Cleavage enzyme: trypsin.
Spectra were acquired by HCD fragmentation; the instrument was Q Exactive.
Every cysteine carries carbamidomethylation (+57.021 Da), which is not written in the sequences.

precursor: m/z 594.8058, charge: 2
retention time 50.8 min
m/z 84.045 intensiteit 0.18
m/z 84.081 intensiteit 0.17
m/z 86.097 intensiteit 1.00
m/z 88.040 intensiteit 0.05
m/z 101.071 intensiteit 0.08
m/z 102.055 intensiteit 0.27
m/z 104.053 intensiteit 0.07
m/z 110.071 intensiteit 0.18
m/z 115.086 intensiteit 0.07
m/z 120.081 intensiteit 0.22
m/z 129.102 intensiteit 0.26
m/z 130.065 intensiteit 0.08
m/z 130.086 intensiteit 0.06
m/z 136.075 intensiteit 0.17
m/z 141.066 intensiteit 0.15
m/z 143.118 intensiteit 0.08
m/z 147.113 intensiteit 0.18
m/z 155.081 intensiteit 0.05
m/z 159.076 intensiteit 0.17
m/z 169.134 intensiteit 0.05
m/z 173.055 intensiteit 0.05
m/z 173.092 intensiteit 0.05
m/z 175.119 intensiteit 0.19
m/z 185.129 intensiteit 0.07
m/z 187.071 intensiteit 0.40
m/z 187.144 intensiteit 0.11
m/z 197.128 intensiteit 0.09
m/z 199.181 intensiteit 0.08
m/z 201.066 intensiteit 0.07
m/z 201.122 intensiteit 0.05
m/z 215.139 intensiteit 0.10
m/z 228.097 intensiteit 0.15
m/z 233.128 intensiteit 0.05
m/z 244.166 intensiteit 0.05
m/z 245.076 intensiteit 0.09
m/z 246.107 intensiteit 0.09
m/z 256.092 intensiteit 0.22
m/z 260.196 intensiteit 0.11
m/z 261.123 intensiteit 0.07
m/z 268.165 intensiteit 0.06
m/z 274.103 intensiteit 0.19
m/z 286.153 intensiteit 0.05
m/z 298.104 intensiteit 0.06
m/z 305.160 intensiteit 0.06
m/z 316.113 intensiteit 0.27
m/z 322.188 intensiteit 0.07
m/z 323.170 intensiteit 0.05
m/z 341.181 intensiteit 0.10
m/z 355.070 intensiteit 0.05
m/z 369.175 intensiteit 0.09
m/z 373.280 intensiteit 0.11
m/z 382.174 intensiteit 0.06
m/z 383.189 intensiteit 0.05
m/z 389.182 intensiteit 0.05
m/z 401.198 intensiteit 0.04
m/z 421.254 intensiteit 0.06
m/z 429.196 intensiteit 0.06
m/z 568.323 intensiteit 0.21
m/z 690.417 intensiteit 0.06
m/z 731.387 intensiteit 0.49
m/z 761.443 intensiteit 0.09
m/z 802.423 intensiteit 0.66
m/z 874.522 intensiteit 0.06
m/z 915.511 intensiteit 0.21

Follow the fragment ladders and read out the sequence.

The neutral mass calculated from the precursor m/z 594.8058 and charge 2+ is 1187.597 Da.

In the y series, reading runs from the C-terminus and begins at water plus a proton (19.018):
y1 175.119: +156.101 = R
y2 322.188: +147.069 = F
y3 421.254: +99.066 = V
y4 568.323: +147.069 = F
y5 731.387: +163.064 = Y
y6 802.423: +71.036 = A
y7 915.511: +113.088 = L/I
From the final y ion to the full peptide (MH+): 273.09 = tentatively S + W, order unknown

Beginning at a proton (1.007), read the b ions from the N-terminus:
b2 173.055: +172.048 = tentatively D + G, order unknown
b3 274.103: +101.048 = T

From these steps alone: (172.048 Da)TLAYFVFR. L = Leu or Ile.

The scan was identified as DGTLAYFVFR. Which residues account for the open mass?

The gap of 172.048 is DG, calculated 172.048.
Peptide mass: 1187.598 Da (calculated).

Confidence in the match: 99%
What each peak is: 86.097: imm L/I, 88.040: a1, 120.081: imm F, 136.075: imm Y, 141.066: int. GT-H2O, 159.076: int. GT, 173.055: b2, 175.119: y1, 185.129: int. LA, 187.144: int. TL-CO, 197.128: int. TL-H2O, 215.139: int. TL, 246.107: a3, 256.092: b3-H2O, 274.103: b3, 305.160: y2-NH3, 322.188: y2, 369.175: b4-H2O, 382.174: int. AYF, 421.254: y3, 568.323: y4, 731.387: y5, 802.423: y6, 915.511: y7